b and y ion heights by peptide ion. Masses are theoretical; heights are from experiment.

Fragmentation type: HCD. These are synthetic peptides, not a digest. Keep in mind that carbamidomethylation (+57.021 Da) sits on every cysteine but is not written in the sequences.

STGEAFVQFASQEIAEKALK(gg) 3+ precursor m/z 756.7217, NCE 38
131.081:3 (y1^2)
189.087:40 (b2)
246.108:10 (b3)
261.156:100 (y1)
374.240:56 (y2)
375.151:15 (b4)
445.277:27 (y3)
573.372:49 (y4)
593.257:13 (b6)
692.325:15 (b7)
702.414:35 (y5)
773.452:89 (y6)
820.384:12 (b8)
886.536:44 (y7)
912.444:3 (b17^2)
967.452:5 (b9)
1015.578:24 (y8)
1143.637:6 (y9)
1230.669:17 (y10)
1301.706:12 (y11)
1448.774:10 (y12)
1576.833:4 (y13)

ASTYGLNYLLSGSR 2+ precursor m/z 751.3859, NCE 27
159.076:3 (b2)
175.119:3 (y1)
260.124:6 (b3)
262.151:3 (y2)
319.172:16 (y3)
406.204:45 (y4)
423.187:3 (b4)
480.209:5 (b5)
511.785:1 (y9^2)
519.289:38 (y5)
593.293:4 (b6)
621.828:18 (y11^2)
632.373:41 (y6)
672.351:12 (y12^2)
707.336:5 (b7)
715.867:2 (y13^2)
795.436:45 (y7)
870.399:5 (b8)
909.479:85 (y8)
983.483:3 (b9)
1022.563:32 (y9)
1079.584:100 (y10)
1096.567:2 (b10)
1242.648:24 (y11)
1343.695:5 (y12)

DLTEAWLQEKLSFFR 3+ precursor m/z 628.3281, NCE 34
175.119:29 (y1)
229.118:81 (b2)
322.187:10 (y2)
330.166:20 (b3)
399.237:6 (y6^2)
459.209:3 (b4)
463.758:4 (y7^2)
469.256:13 (y3)
527.788:14 (y8^2)
530.246:3 (b5)
556.288:51 (y4)
584.330:58 (y9^2)
669.372:53 (y5)
677.369:58 (y10^2)
712.888:99 (y11^2)
777.409:54 (y12^2)
797.467:26 (y6)
827.933:100 (y13^2)
926.509:33 (y7)
1054.568:40 (y8)
1167.652:23 (y9)
1353.731:4 (y10)

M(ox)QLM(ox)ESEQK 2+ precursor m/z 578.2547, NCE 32
147.113:46 (y1)
275.171:33 (y2)
276.101:75 (b2)
389.185:50 (b3)
404.214:13 (y3)
491.246:52 (y4)
536.221:11 (b4)
620.289:42 (y5)
767.324:95 (y6)
880.408:100 (y7)

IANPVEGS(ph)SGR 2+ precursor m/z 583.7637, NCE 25
175.119:2 (y1)
185.128:26 (b2)
232.140:3 (y2)
299.171:53 (b3)
396.224:4 (b4)
434.682:37 (y8^2)
491.703:68 (y9^2)
495.293:8 (b5)
527.222:5 (y10^2)
543.192:22 (y5)
624.335:7 (b6)
672.235:17 (y6)
771.303:8 (y7)
868.356:100 (y8)
982.399:20 (y9)
1053.436:12 (y10)

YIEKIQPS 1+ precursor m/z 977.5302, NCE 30
106.050:4 (y1)
203.103:8 (y2)
277.155:32 (b2)
331.161:4 (y3)
406.197:40 (b3)
534.292:35 (b4)
572.340:12 (y5)
647.376:100 (b5)
701.383:7 (y6)
775.435:87 (b6)
872.488:3 (b7)

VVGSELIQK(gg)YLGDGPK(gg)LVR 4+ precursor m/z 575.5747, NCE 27
175.119:18 (y1)
199.144:63 (b2)
256.166:4 (b3)
274.187:7 (y2)
363.735:21 (y5^2)
387.271:12 (y3)
392.245:42 (y6^2)
449.759:6 (y7^2)
478.270:27 (y8^2)
534.630:5 (y12^3)
534.812:25 (y9^2)
572.325:6 (y13^3)
585.324:11 (b6)
610.019:6 (y14^3)
616.338:24 (b10^2)
653.034:6 (y15^3)
682.044:10 (y16^3)
701.052:84 (y17^3)
701.390:100 (b12^2)
726.462:12 (y5)
734.074:27 (y18^3)
737.412:54 (y11^2)
783.484:30 (y6)
801.442:66 (y12^2)
857.984:61 (y13^2)
898.510:14 (y7)
914.526:29 (y14^2)
955.532:49 (y8)
979.047:7 (y15^2)
1051.074:5 (y17^2)
1068.616:16 (y9)
1231.679:10 (y10)

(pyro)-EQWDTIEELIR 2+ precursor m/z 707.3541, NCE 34
175.119:44 (y1)
240.098:20 (b2)
288.203:21 (y2)
401.287:18 (y3)
426.177:16 (b3)
530.330:35 (y4)
541.204:6 (b4)
642.252:25 (b5)
659.372:100 (y5)
772.456:53 (y6)
873.504:59 (y7)
988.531:57 (y8)
1174.610:12 (y9)

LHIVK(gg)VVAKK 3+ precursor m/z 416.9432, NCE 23
147.113:10 (y1)
251.150:44 (b2)
275.208:4 (y2)
346.245:18 (y3)
353.224:9 (b5^2)
364.234:11 (b3)
393.763:8 (y6^2)
402.758:14 (b6^2)
443.298:15 (y7^2)
445.313:30 (y4)
452.292:7 (b7^2)
463.303:8 (b4)
499.840:100 (y8^2)
544.382:16 (y5)
568.369:36 (y9^2)
705.441:5 (b5)
786.520:5 (y6)
804.509:3 (b6)
885.588:2 (y7)

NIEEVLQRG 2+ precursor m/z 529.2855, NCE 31
228.134:15 (b2)
232.140:4 (y2)
357.177:6 (b3)
360.199:8 (y3)
473.283:17 (y4)
486.219:3 (b4)
572.352:18 (y5)
701.394:32 (y6)
830.437:100 (y7)